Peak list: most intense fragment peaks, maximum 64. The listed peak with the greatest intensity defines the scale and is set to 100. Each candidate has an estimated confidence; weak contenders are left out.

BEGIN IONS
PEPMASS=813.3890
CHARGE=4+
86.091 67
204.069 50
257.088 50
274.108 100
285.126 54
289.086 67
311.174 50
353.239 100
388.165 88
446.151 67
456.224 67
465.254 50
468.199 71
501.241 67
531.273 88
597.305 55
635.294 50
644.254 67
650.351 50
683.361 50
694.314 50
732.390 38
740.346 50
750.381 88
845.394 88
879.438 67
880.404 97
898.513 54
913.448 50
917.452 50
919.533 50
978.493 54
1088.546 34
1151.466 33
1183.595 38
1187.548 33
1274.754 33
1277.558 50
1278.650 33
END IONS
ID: LC[+57.0215]QVLC[+57.0215]ALGNQLC[+57.0215]ALLGADSDVETPSNFGK
P(correct): 0.60
Also possible: none
Identified fragments:
274.108  int ADS
388.165  int C[+57.0215]QV
750.381  y7+
845.394  b7+
501.241  b4+
879.438  y8+
597.305  b5-NH3+
978.493  y9+
465.254  y4+
1277.558  y12-H2O+
732.390  y7-H2O+

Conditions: Taxonomy: Homo sapiens. Sample details: strain: 201B7 (induced pluripotent stem cell line); material: cells. Cleavage enzyme: trypsin. For these measurements the instrument was TripleTOF 5600.